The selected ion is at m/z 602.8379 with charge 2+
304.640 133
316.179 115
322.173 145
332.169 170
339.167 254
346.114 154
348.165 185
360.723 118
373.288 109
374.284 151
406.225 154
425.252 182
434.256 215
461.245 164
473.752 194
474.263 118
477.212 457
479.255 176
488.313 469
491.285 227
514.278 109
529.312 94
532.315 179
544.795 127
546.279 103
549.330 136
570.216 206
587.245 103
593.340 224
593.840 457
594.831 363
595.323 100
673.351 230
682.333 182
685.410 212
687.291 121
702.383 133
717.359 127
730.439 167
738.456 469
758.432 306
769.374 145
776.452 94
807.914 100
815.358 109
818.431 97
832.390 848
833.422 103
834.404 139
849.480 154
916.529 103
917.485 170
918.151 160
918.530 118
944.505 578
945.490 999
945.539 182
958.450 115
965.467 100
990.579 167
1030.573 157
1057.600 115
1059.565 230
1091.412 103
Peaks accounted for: 339.167 (b(3)); 360.723 (y(6)-18^2+); 373.288 (y(3)); 425.252 (y(7)-17^2+); 488.313 (y(4)); 593.840 (prec-18^2+); 717.359 (b(6)); 738.456 (y(6)); 815.358 (b(7)-17); 832.390 (b(7)); 849.480 (y(7)-17); 917.485 (a(8)); 945.490 (b(8))
Top hit: [-17.0265]-QLNQHLDLLK, probability 95%
Modifications: cyclisation to pyroglutamate on the N-terminus
Mass error: +0.1 ppm
Share of listed intensity explained: 34%
Bond coverage: 5 of 9
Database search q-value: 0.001
Neutral mass: 1203.661 Da
Stretches of unproven order: Q1-N3, H5-L6, L9-K10

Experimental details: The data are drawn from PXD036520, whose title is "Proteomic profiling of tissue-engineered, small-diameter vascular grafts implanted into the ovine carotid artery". Derived from Ovis aries. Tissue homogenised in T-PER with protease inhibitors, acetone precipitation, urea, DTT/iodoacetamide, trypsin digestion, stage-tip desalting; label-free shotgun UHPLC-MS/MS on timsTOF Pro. Peptides were generated by digestion with trypsin. The spectra were recorded on timsTOF Pro.